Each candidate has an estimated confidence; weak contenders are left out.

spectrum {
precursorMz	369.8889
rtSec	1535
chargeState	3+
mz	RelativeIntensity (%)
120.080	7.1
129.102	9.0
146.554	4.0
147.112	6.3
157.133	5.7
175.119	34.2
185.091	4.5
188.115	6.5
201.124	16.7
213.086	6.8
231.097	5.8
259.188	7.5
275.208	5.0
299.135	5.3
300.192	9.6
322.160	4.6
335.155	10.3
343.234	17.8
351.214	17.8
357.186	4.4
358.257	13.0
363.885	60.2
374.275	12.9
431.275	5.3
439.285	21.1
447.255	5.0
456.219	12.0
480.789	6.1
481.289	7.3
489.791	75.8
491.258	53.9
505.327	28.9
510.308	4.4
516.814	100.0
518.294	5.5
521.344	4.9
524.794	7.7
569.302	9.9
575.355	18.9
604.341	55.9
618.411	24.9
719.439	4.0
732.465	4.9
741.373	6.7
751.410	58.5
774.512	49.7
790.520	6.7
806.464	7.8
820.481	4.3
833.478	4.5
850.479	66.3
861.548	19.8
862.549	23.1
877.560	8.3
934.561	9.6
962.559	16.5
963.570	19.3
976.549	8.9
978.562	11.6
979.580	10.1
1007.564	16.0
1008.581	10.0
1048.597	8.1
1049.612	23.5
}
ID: ETSRLFVKK
Reliability: 99%
Lower-ranked matches: none found
Modified residues: none
Molecular formula: C50H86N14O14
Precursor mass error: +0.1 ppm
Matched intensity: 61%
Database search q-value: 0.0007
Organism: Homo sapiens
Precursor neutral mass: 1106.645 Da
Order not fixed by the main ion series: E1-T2
Annotated peaks:
120.080: Imm-F
129.102: y1-H2O
147.112: y1
213.086: b2-H2O
231.097: b2
259.188: z2
275.208: y2
335.155: c3
358.257: z3
363.885: precursor-H2O+++
374.275: y3
431.275: z7++
439.285: y7++
456.219: b4-H2O
481.289: y8-NH3++
489.791: c8++
491.258: c4
505.327: z4
521.344: y4
569.302: b5-H2O
604.341: c5
618.411: z5
751.410: c6
774.512: z6
790.520: y6
850.479: c7
861.548: z7
862.549: z7+H
877.560: y7
978.562: c8

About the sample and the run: Sample organism: Homo sapiens. The sample: clinical group: acute myeloid leukemia; extract: HLA-bound peptides (immunoprecipitation). Was there a digestion step? No, the peptides were measured without protease treatment. Ion dissociation was performed by EThcD.